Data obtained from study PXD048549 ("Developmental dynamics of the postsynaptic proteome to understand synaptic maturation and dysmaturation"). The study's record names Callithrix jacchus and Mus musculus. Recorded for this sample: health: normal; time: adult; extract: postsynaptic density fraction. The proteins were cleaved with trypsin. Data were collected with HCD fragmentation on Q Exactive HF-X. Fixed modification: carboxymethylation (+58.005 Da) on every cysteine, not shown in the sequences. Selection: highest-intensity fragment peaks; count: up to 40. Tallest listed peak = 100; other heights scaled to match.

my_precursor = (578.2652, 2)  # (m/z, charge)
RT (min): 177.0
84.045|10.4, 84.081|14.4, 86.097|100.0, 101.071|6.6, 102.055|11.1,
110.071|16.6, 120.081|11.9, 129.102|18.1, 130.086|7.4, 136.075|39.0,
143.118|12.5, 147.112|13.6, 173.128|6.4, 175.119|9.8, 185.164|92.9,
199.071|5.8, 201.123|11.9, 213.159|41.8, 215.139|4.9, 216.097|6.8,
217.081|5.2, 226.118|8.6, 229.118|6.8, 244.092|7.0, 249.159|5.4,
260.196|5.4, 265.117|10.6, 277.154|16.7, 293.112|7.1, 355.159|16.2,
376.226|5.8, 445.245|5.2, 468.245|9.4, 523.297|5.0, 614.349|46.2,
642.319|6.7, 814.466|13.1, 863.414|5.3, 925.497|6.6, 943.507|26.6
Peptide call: YECLAEEIK 0.75
Precursor neutral mass: 1154.516 Da
Fragment matches: 84.045 Imm-E-H2O | 84.081 Imm-K-NH3 | 86.097 Imm-L/I | 102.055 Imm-E | 129.102 y1-H2O | 130.086 y1-NH3 | 136.075 Imm-Y | 147.112 y1 | 260.196 y2 | 265.117 a2 | 293.112 b2 | 863.414 y7